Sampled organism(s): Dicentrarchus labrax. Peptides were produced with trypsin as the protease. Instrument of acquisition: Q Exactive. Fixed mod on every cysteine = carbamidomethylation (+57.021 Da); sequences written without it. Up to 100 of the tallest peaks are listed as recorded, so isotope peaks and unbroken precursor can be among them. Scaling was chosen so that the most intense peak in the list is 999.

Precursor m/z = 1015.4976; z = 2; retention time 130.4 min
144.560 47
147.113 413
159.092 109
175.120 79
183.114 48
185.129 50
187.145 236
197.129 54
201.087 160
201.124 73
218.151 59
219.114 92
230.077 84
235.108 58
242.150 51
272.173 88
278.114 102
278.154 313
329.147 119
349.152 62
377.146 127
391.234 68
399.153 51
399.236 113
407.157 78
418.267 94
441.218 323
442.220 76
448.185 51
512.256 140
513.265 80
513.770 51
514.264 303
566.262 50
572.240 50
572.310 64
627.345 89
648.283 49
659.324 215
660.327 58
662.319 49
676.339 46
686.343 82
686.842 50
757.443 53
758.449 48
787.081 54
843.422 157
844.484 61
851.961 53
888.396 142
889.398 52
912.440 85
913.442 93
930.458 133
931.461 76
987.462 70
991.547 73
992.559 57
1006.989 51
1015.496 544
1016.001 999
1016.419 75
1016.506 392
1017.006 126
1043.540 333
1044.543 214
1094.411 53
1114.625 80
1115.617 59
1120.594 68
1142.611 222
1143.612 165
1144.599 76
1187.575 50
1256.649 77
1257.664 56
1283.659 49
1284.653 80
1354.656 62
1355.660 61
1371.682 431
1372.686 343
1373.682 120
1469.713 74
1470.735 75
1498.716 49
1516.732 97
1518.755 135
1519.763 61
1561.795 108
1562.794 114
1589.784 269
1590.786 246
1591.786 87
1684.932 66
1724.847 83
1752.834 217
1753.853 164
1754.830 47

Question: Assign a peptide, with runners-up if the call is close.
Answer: {"RLEDLSESIVNDFAYMK": "almost certain"}

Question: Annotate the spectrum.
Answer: 147.113 y1; 183.114 int(LS-H2O); 201.124 int(LS); 219.114 int(FA); 230.077 int(ND); 235.108 int(AY); 278.154 y2; 329.147 int(VND); 377.146 int(NDF); 399.236 b3; 441.218 y3; 442.220 y3 iso1; 448.185 int(NDFA); 512.256 y4; 513.265 b9-H2O++; 513.770 b9-H2O++ iso1; 514.264 b4; 627.345 b5; 659.324 y5; 660.327 y5 iso1; 686.343 b12++; 686.842 b12++ iso1; 843.422 b7; 888.396 y7; 889.398 y7 iso1; 912.440 b8-H2O; 913.442 b8-H2O iso1; 930.458 b8; 931.461 b8 iso1; 987.462 y8; 1006.989 parent-NH3++; 1015.496 parent++; 1016.001 parent++ iso1; 1016.506 parent++ iso2; 1017.006 parent++ iso3; 1043.540 b9; 1044.543 b9 iso1; 1142.611 b10; 1143.612 b10 iso1; 1187.575 y10; 1256.649 b11; 1354.656 b12-NH3; 1355.660 b12-NH3 iso1; 1371.682 b12; 1372.686 b12 iso1; 1373.682 b12 iso2; 1498.716 y13-H2O; 1516.732 y13; 1518.755 b13; 1519.763 b13 iso1; 1561.795 a14; 1562.794 a14 iso1; 1589.784 b14; 1590.786 b14 iso1; 1591.786 b14 iso2; 1724.847 a15; 1752.834 b15

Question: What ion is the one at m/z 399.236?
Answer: mz=399.236; ion=b3; description=the first 3 residues (RLE), charge 1+